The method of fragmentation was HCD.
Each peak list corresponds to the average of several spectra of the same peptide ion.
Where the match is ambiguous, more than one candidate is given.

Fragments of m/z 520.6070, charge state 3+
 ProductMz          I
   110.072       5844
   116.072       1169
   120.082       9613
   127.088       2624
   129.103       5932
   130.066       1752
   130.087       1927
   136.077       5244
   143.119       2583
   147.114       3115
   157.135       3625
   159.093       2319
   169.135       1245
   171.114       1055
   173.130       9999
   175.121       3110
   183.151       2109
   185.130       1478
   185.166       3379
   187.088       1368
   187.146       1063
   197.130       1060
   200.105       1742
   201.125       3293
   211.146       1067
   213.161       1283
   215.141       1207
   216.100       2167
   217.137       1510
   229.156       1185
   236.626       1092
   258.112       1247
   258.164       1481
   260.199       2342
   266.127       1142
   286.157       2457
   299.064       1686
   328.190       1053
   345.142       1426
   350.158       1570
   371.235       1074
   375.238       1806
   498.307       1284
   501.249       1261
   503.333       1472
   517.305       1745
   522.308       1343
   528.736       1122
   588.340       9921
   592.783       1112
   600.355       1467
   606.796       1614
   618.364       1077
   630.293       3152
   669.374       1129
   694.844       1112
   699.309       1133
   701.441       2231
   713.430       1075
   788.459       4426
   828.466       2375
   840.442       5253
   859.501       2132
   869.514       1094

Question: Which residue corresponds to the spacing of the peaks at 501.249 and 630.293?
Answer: The separation is 129.044, consistent with glutamate (E) at residue mass 129.043.

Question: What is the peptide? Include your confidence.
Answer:
1. VWSQEAASIAQEIK	0.99

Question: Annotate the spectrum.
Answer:
588.340	y_5
129.103	y_1-H2O
788.459	y_7
630.293	b_5
147.114	y_1
286.157	b_2
260.199	y_2
159.093	Imm-W
859.501	y_8
130.087	y_1-NH3
517.305	y_4
258.164	a_2
345.142	internal SQE
501.249	b_4
371.235	y_3-H2O

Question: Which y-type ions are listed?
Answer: y1, y2, y4, y5, y7 and y8.